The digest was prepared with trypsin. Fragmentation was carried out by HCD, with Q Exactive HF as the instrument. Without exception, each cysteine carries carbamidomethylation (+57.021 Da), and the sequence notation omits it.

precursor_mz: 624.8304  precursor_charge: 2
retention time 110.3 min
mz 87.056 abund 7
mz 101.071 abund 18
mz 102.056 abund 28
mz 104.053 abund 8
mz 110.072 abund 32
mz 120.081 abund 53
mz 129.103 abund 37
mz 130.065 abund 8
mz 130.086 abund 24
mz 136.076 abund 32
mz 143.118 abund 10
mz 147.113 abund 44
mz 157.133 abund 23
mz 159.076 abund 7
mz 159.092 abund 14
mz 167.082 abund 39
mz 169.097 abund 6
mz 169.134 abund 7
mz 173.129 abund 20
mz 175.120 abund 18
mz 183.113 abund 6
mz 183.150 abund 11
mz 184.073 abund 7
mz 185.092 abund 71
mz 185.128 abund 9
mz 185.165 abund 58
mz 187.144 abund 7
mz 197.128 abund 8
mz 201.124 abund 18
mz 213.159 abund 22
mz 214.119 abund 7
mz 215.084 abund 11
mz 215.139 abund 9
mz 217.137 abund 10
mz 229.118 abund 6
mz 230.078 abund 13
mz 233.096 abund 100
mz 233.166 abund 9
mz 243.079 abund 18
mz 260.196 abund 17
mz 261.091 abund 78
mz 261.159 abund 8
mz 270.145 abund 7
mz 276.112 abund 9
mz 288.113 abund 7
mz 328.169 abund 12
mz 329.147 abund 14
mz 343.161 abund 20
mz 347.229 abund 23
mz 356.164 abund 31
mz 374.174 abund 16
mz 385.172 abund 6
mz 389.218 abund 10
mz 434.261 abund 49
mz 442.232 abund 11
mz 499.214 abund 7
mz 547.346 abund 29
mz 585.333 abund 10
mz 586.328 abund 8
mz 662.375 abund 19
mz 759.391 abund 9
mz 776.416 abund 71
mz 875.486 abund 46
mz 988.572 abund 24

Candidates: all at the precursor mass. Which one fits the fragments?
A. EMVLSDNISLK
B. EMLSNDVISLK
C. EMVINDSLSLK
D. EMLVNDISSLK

It's D: EMLVNDISSLK. b and y ion matches: 6 for A, 7 for B, 8 for C and 11 for D.

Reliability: 99%
Fragment matches:
mz,ion
147.113,y1
260.196,y2
347.229,y3
434.261,y4
547.346,y5
662.375,y6
776.416,y7
875.486,y8
988.572,y9
261.091,b2
374.174,b3
129.103,y1-H2O
130.086,y1-NH3
759.391,y7-NH3
243.079,b2-H2O
356.164,b3-H2O
102.056,a1
233.096,a2
173.129,int(IS-CO)
183.113,int(IS-H2O)
185.165,int(LV-CO)
201.124,int(IS)
213.159,int(LV)
214.119,int(VN)
229.118,int(DI)
230.078,int(ND)
329.147,int(VND)
343.161,int(NDI)
442.232,int(LVND)
87.056,imm. N
104.053,imm. M